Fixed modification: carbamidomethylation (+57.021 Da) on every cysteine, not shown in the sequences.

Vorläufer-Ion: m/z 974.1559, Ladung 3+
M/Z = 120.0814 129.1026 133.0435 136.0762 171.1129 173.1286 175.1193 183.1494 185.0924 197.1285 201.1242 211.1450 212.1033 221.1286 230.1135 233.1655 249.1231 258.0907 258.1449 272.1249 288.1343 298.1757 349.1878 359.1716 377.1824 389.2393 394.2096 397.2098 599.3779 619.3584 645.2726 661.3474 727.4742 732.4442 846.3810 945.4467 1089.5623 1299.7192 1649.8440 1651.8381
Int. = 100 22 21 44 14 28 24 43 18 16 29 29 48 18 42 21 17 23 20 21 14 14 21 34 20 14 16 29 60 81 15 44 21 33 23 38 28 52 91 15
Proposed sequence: AGTFISLESTTYPTTTEDFMKPIIEK
Certainty: low, 60%
Not ruled out: none
Annotation: y_3 at 389.24, y_5 at 599.38, y_6 at 727.47, y_14 at 1649.84, b_3 at 230.11, b_4 at 377.18, y_1-H2O at 129.10, y_2-H2O at 258.14, b_3-H2O at 212.10, b_4-H2O at 359.17, a_4 at 349.19, internal PTTTED at 645.27, F immonium at 120.08, Y immonium at 136.08
Another precursor seems to contribute: VPLADCFAAPCISGCPINQDIPAYIR (3+), giving y_1 at 175.12, b_2 at 197.13, y_5 at 619.36, y_6 at 732.44, b_9 at 945.45, y_9 at 1089.56

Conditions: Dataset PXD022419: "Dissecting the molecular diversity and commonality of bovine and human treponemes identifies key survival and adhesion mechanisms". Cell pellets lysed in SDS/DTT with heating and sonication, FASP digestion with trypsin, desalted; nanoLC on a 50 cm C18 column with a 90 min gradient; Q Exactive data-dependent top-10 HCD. Recorded for this sample: material: cell pellet. The digestion used trypsin. The mass spectrometer was Q Exactive.